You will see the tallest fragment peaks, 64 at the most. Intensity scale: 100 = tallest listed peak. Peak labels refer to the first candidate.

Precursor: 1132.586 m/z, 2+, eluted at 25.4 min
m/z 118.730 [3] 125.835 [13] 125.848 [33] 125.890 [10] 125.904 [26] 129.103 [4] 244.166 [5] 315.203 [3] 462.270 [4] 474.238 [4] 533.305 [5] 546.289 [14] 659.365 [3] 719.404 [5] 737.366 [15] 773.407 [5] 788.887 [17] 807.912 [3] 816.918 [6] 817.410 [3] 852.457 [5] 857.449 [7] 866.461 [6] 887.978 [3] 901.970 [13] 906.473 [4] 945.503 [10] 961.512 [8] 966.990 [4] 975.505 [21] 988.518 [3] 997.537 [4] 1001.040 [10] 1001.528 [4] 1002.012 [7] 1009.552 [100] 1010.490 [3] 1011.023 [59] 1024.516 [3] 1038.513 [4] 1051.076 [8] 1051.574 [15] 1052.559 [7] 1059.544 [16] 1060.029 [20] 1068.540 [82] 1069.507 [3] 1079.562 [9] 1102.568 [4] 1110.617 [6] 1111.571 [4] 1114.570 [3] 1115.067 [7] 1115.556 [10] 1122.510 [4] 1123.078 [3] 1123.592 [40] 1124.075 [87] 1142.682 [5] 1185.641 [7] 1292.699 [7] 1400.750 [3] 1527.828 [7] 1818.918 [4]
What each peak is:
* 129.103 = y1-H2O
* 462.270 = YLKG internal
* 852.457 = y13++
* 1001.040 = y16-NH3++
* 1009.552 = y16++
* 1059.544 = b17++
* 1122.510 = b9
* 1123.592 = p-H2O++
* 1124.075 = p-NH3++
* 1142.682 = y9
* 1400.750 = y11
Proposed peptide: MDLSNFREEYLKGQLHRK (0.90)
PTMs: none
Residues whose order the peaks leave open: M1-D2, L3-N5, F6-R7, Y10-R17

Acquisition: Sample origin: Akkermansia muciniphila ATCC BAA-835. Recorded for this sample: strain: MucT (ATCC BAA-835); material: cells; medium: basal medium; treatment: vehicle control; time: 21 h. Cleavage enzyme: trypsin. Note that the data were acquired on Orbitrap Exploris 480 with HCD fragmentation.